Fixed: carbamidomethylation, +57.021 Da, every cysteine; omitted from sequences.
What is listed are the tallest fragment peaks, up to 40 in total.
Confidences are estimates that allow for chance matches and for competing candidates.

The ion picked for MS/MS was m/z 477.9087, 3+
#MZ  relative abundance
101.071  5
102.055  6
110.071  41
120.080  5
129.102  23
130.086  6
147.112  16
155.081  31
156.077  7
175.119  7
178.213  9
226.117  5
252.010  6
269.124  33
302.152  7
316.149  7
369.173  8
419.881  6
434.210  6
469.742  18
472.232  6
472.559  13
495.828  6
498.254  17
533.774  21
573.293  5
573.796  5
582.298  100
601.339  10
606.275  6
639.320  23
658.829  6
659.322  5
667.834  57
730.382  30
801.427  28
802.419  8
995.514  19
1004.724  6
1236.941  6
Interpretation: PGNPAGHAEQVQAR (0.99)
PTMs: none; Monoisotopic mass: 1430.7015 Da; Precursor error: +2.0 ppm; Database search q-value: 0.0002; Observed mass: 1430.704 Da; Termini: one end was not made by the enzyme; Order taken from the database: Q10-A13
Interpreted peaks:
175.119,y_1 +R
601.339,y_5
730.382,y_6 +E
801.427,y_7 +A
469.742,y_8++ +H
995.514,y_9 +G
498.254,y_9++
533.774,y_10++ +A
582.298,y_11++ +P
639.320,y_12++ +N
667.834,y_13++ +G
155.081,b_2 +PG
269.124,b_3 +N
316.149,b_7++
573.293,y_11-H2O++
658.829,y_13-H2O++
659.322,y_13-NH3++
472.232,precursor-NH3+++
226.117,PAG internal
434.210,PAGHA internal
101.071,imm Q
102.055,imm E
110.071,imm H
573.796,y_11-H2O++ M+1
802.419,y_7 M+1

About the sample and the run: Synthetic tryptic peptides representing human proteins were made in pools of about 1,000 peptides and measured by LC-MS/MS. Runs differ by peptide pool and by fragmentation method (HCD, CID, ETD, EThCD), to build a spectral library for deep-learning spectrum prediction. Recorded for this sample: run type: standard; material: synthetic tryptic peptide pool. Instrument used: Orbitrap Fusion ETD. Fragmentation used: HCD. No biological sample was used; the peptides were synthesised.